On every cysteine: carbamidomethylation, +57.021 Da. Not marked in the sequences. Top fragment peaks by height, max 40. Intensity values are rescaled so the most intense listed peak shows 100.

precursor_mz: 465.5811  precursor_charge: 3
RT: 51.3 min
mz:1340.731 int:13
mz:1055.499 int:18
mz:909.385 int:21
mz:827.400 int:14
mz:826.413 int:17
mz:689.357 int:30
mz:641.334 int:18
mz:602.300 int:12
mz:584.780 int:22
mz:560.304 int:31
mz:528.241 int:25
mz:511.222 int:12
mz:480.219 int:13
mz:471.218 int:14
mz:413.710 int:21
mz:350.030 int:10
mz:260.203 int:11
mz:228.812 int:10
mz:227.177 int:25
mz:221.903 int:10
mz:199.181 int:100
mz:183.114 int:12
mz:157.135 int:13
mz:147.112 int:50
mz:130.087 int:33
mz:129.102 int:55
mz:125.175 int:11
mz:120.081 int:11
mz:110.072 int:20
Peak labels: 110.072 Imm-H, 129.102 y1-H2O, 130.087 y1-NH3, 147.112 y1, 199.181 a2, 227.177 b2, 413.710 y7++, 471.218 y8++, 480.219 internal-LNDH, 528.241 y9++, 560.304 y5, 584.780 y10++, 641.334 y11++, 689.357 y6, 826.413 y7
Plausible peptides:
  ILLNDHEGENLK, probability 99%
Modifications: none | Calculated mass: 1393.7201 Da | Precursor mass error: +1.0 ppm | Matched intensity: 73% | Protein match: Dipeptidase PepV (pepV, A0A0H2ZMN4) | Position in protein: 306-317 | Species: Streptococcus pneumoniae | Observed mass: 1393.721 Da | Order not fixed by the main ion series: G8-L11

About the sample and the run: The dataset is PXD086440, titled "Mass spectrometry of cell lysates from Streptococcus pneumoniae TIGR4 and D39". Species listed for the study: Streptococcus pneumoniae TIGR4 and Streptococcus pneumoniae D39. Sample details: strain: D39; genotype: wild type; material: cell lysate; extract: size-exclusion fractions 4-5, >10 kDa, SDS-PAGE band. Proteolysis: trypsin. Instrument | Q Exactive HF.